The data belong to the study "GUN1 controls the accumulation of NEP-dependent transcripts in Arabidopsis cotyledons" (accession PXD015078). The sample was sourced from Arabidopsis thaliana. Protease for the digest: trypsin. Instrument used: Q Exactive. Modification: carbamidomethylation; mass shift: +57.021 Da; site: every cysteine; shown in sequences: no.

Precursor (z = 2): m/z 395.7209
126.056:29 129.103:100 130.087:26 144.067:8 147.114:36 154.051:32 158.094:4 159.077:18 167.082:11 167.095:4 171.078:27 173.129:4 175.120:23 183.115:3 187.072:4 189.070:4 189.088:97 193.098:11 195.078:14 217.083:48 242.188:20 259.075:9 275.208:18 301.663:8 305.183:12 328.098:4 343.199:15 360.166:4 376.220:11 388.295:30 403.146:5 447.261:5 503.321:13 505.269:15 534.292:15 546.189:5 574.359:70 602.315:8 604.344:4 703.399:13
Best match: SEADLKK
P(correct): 99%
Modifications: none
Error: +5.1 ppm
Explained intensity: 65%
Cleavages seen: 6 of 6
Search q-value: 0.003
Fragment assignments: y1-H2O at 129.10; y1-NH3 at 130.09; y1 at 147.11; AD-CO internal at 159.08; AD internal at 187.07; a2 at 189.09; b2 at 217.08; LK internal at 242.19; y2 at 275.21; y6-H2O 2+ at 343.20; y3 at 388.30; b4 at 403.15; y4 at 503.32; y5 at 574.36; y6 at 703.40